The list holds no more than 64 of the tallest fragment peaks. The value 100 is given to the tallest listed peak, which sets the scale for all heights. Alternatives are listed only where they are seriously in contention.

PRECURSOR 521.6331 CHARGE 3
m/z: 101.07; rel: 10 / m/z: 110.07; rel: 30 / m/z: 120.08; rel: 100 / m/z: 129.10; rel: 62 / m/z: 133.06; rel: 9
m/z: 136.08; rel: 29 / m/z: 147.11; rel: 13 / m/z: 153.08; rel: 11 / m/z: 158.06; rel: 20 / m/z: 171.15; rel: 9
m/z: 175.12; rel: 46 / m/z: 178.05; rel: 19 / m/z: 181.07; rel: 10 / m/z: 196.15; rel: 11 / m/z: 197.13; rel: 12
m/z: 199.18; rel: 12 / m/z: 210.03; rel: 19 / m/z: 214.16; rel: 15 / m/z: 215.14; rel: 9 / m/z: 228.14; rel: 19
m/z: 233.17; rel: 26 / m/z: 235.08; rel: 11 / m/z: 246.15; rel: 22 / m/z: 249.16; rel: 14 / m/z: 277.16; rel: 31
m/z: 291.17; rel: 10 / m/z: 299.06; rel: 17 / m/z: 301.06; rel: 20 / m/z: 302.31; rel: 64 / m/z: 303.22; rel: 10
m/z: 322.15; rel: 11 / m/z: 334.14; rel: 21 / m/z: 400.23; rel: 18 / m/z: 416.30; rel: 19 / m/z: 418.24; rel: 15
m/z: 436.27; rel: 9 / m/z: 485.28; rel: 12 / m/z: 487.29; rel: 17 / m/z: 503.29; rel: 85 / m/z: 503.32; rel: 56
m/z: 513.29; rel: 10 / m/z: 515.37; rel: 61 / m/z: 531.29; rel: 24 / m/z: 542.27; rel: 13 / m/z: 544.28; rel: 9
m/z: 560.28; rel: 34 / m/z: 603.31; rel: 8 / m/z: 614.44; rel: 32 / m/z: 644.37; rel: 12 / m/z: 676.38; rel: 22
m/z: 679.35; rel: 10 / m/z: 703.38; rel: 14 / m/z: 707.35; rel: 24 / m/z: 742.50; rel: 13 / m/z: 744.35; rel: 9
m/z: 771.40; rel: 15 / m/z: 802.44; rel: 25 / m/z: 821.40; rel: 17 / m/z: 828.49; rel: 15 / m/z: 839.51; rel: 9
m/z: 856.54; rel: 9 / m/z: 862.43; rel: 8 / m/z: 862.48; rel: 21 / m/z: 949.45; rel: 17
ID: RTNSTFNQVVLKR
ID confidence: 0.99
Other possibilities: none
Monoisotopic mass: 1561.8689 Da
Matched intensity: 31%
Backbone bonds with an ion: 8 of 12
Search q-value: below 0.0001
Taxon: Bos taurus
Order not shown by the fragments: R1-T5
Annotated peaks: immonium Q 101.07; immonium F 120.08; y1 175.12; y2 303.22; y3 416.30; y4 515.37; b5-H2O 542.27; b5 560.28; y5 614.44; a6 679.35; b6 707.35; y6 742.50; b7 821.40; y7-NH3 839.51; y7 856.54; b8 949.45

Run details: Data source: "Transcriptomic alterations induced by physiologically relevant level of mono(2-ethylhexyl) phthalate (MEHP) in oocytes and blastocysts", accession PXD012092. Origin (species): Bos taurus. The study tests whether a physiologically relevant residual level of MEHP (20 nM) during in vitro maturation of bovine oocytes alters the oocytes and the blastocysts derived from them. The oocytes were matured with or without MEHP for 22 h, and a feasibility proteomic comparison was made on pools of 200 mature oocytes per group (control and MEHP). The sample: material: in vitro matured oocytes (pool of 200). The sample was digested using trypsin. Instrument = Q Exactive.